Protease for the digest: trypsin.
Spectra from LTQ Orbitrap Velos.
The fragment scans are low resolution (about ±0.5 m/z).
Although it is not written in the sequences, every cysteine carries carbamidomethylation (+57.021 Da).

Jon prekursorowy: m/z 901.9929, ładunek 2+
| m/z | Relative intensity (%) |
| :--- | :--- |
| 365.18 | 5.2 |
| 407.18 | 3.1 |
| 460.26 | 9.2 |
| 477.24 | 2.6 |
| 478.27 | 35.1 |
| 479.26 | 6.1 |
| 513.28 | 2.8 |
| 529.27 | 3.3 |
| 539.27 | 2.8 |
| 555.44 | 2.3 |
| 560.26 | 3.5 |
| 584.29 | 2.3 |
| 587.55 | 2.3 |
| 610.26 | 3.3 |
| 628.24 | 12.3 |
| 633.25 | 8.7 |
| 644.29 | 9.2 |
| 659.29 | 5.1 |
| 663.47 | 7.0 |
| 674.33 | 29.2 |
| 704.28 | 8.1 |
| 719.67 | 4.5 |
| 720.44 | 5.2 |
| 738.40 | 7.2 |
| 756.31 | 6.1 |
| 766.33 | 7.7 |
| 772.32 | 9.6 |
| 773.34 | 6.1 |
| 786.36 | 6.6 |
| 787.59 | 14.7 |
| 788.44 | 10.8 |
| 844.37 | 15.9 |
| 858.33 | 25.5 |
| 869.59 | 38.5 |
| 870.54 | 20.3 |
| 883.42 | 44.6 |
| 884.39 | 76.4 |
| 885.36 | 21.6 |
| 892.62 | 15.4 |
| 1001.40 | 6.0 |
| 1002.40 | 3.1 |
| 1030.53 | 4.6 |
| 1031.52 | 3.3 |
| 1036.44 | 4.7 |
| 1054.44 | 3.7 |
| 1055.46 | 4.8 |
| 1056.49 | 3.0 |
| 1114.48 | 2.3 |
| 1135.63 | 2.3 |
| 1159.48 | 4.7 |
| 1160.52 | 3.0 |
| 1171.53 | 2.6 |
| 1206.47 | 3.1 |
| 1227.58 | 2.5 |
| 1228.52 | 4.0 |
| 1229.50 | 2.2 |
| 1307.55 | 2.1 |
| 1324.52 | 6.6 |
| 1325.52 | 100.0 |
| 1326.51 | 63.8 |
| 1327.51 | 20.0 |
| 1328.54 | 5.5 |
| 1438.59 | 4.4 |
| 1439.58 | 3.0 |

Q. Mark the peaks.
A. 644.29 [y5] | 1001.40 [y8] | 1114.48 [y9] | 1171.53 [y10] | 1325.52 [y12] | 663.47 [y12(2+)] | 1438.59 [y13] | 365.18 [b3] | 478.27 [b4] | 1159.48 [b11] | 704.28 [b13(2+)] | 539.27 [y4-18] | 1307.55 [y12-18] | 460.26 [b4-18] | 892.62 [prec-18(2+)] | 479.26 [b4 isotope] | 1002.40 [y8 isotope] | 1160.52 [b11 isotope] | 1326.51 [y12 isotope] | 1439.58 [y13 isotope]

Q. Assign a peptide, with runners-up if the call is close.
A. VEK[+8.0142]IPGGIIEDSCVLR[+10.0083]
Match probability: 0.95

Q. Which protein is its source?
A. T-complex protein 1 subunit gamma (CCT3, P49368), residues 201 to 216.

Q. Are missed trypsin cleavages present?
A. No site was missed.

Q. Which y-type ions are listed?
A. y5, y8, y9, y10, y12 and y13.

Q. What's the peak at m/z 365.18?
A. You are looking at b3 at m/z 365.18, which corresponds to the first 3 residues (VEK), charge 1+.